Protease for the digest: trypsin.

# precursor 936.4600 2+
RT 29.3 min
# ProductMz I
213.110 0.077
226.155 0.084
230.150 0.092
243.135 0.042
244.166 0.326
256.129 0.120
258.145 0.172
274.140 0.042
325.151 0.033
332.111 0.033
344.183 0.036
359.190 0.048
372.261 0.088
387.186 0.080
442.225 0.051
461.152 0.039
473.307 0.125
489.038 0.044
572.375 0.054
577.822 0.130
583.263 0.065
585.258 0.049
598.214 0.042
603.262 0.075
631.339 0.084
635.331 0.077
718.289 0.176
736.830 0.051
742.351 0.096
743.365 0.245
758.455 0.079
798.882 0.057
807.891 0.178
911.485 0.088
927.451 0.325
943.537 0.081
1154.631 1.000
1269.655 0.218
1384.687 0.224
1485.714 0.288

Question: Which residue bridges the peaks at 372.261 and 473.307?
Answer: Observed 101.046, residue mass 101.048, matched to threonine (T).

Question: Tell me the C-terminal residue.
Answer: K, that is, lysine.

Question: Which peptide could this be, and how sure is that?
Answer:
- SGLETDDPNGGAWVTKPK: 0.99

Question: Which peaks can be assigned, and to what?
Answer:
244.166  y2
372.261  y3
473.307  y4
572.375  y5
758.455  y6
943.537  y9
1154.631  y11
577.822  y11(2+)
1269.655  y12
635.331  y12(2+)
1384.687  y13
743.365  y14(2+)
807.891  y15(2+)
258.145  b3
387.186  b4
603.262  b6
718.289  b7
226.155  y2-18
798.882  y15-18(2+)
230.150  a3
359.190  a4
927.451  precursor-18(2+)
243.135  internal LE
332.111  internal TDD
344.183  internal LET
461.152  internal ETDD
583.263  internal PNGGAW

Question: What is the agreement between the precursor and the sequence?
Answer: The deviation from the calculated m/z of 936.4603 is -0.4 ppm.

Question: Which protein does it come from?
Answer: Probable alpha,alpha-trehalose-phosphate synthase [UDP-forming] 11 (TPS11, Q9ZV48), residues 34 to 51; number of other genes with the same peptide: 3.

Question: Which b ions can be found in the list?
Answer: b3, b4, b6 and b7.